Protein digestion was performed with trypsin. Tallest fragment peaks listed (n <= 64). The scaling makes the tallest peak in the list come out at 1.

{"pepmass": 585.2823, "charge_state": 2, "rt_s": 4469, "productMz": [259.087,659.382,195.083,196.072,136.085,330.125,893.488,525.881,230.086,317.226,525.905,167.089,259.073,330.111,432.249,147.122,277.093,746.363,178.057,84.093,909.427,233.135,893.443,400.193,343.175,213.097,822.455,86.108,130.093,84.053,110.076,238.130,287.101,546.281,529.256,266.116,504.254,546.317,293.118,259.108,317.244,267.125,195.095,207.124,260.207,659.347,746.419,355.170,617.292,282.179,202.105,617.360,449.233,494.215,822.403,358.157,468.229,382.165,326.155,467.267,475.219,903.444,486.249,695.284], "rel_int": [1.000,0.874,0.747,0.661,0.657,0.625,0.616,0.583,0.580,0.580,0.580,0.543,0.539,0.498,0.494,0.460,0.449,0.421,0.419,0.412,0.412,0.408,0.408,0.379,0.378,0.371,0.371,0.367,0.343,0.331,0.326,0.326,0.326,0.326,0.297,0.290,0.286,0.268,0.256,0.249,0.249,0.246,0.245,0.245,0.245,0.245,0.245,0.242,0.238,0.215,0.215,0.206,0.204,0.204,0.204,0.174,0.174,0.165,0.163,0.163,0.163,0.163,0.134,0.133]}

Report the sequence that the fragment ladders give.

A precursor at m/z 585.2823 with charge 2+ means a neutral mass of 1168.550 Da.

Reading from the C-terminal end, the y series starts at water plus a proton (19.018):
y2 260.207: +241.189 = possibly K + L/I
y3 317.226: +57.019 = G
y4 432.249: +115.023 = D
y5 546.281: +114.032 = N
y6 659.382: +113.101 = L/I
y7 822.455: +163.073 = Y
y8 893.488: +71.033 = A
Last y ion to whole peptide (MH+): 276.07 = possibly E + M(+15.99)

Combined: <gap 276.07>AYLNDG<gap 241.189>. These steps give only the mass of each gap. Mass does not tell L from I, so L stands for either.

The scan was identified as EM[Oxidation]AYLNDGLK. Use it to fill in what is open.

The gap of 276.07 is EM[Oxidation], calculated 276.078.
The gap of 241.189 is LK, calculated 241.179.
The whole peptide comes to 1168.543 Da, against 1168.550 measured.

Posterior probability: 0.99
Fragment annotation:
260.21 y2+
317.23 y3+
432.25 y4+
546.28 y5+
659.38 y6+
822.46 y7+
893.49 y8+
277.09 b2+
130.09 y1-NH3+
529.26 y5-NH3+
259.07 b2-H2O+
330.11 b3-H2O+
287.10 internal-NDG
400.19 internal-LNDG